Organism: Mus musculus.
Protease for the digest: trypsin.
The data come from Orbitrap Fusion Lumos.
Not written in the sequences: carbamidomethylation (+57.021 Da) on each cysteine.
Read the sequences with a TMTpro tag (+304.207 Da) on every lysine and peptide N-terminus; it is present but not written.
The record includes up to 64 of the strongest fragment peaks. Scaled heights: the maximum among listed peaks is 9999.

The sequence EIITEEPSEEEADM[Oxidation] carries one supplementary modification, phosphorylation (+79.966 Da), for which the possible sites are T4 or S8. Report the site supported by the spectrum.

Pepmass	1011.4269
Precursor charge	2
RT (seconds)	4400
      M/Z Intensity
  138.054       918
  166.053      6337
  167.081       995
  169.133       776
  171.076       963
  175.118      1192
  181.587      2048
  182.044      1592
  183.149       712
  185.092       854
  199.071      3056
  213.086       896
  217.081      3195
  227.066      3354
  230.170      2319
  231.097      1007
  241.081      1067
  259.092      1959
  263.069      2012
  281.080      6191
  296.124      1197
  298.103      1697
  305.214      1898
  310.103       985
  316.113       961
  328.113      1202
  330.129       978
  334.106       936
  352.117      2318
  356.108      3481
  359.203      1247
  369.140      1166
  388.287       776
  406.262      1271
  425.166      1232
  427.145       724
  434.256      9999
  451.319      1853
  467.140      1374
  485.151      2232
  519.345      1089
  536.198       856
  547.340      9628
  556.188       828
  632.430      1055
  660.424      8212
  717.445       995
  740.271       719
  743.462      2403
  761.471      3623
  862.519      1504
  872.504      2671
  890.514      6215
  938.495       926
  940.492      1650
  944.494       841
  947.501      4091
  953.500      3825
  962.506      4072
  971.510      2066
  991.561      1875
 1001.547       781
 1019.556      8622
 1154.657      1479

The modification is located at S8, i.e. EIITEEPS[Phospho]EEEADM[Oxidation]. It is S8, and not T4, that fits b4 at 761.471, b5 at 890.514 and b6 at 1019.556.

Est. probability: 0.99
Peak labels:
166.053 → y1
281.080 → y2
352.117 → y3
434.256 → b1
547.340 → b2
660.424 → b3
761.471 → b4
890.514 → b5
1019.556 → b6
217.081 → y2-CH4SO
263.069 → y2-H2O
334.106 → y3-H2O
743.462 → b4-H2O
872.504 → b5-H2O
1001.547 → b6-H2O
406.262 → a1
519.345 → a2
632.430 → a3
862.519 → a5
991.561 → a6
213.086 → internal TE-H2O
231.097 → internal TE
241.081 → internal EE-H2O
259.092 → internal EE
298.103 → internal EAD-H2O
316.113 → internal EAD
330.129 → internal EEA
305.214 → whole tag